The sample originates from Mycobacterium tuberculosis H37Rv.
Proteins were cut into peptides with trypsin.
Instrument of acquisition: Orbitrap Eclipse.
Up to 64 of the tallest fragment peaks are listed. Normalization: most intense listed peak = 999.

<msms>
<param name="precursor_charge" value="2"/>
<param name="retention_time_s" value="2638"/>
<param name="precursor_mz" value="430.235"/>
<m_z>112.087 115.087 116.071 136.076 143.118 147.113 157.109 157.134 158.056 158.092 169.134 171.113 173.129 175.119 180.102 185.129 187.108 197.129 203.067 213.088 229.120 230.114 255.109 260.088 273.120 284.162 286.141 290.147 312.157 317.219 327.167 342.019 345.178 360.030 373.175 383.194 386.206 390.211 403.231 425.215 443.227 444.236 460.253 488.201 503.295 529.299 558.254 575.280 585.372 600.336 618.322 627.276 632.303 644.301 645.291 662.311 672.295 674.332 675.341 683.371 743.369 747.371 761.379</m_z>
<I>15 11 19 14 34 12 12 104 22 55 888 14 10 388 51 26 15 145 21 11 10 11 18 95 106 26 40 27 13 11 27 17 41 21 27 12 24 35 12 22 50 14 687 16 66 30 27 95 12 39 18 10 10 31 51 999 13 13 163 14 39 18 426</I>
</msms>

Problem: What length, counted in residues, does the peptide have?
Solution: Peptide length = 9 residues.

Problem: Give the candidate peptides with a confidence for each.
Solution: {"ALGDLSAGR": "secure"}

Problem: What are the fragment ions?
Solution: 175.119 -> y(1)+, 675.341 -> y(7)+, 157.134 -> a(2)+, 503.295 -> y(5)+, 158.092 -> y(1)-NH3+, 390.211 -> y(4)+, 185.129 -> b(2)+, 386.206 -> y(8)-NH3++, 618.322 -> y(6)+, 112.087 -> R-NH3 immonium, 157.109 -> y(1)-H2O+
Apparently also in the isolation window: LM(+15.99)APDVAK (2+, m/z 430.73): 147.113 -> y(1)+, 317.219 -> y(3)+, 529.299 -> y(5)+, 600.336 -> y(6)+, 747.371 -> y(7)+